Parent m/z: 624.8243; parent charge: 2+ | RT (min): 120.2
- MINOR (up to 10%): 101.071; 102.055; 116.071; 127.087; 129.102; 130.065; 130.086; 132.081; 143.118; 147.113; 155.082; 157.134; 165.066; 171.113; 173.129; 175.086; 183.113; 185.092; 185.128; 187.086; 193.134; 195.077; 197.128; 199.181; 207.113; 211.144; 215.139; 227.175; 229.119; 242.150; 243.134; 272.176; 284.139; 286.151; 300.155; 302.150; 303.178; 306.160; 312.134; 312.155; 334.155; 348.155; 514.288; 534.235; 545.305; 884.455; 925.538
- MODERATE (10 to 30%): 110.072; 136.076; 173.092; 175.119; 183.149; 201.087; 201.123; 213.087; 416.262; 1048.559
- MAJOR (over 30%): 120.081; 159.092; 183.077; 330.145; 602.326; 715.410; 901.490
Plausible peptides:
* [+42.0106]-ASFWLGELQR (prob. 0.99)
Formula: C58H85N15O16
Calculated monoisotopic mass: 1247.6299 Da
Bonds covered: 8 of 9
Protein's organism: Homo sapiens
Order not shown by the fragments: A1-S2
Annotation: 101.071 [immonium Q], 102.055 [immonium E], 120.081 [immonium F], 143.118 [LG-28 internal], 159.092 [immonium W], 171.113 [LG internal], 173.092 [a2], 175.119 [y1], 183.077 [b2-18], 201.087 [b2], 215.139 [EL-28 internal], 242.150 [LQ internal], 243.134 [EL internal], 286.151 [y2-17], 300.155 [LGE internal], 303.178 [y2], 306.160 [FW-28 internal], 330.145 [b3-18], 334.155 [FW internal], 348.155 [b3], 416.262 [y3], 534.235 [b4], 545.305 [y4], 602.326 [y5], 715.410 [y6], 884.455 [y7-17], 901.490 [y7], 1048.559 [y8]

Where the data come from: Sample: Homo sapiens. Recorded for this sample: strain: SH-SY5Y; material: cells; genotype: tetracycline-inducible TrkA expression, induced; treatment: NGF, unstimulated control (SILAC mix); method: Q Exactive, triple SILAC labelling; extract: whole proteome, fractionated; silac time points: 0, 24, 48 h; fraction: F3. Proteolytic enzyme: trypsin. The peptide ions were fragmented by HCD.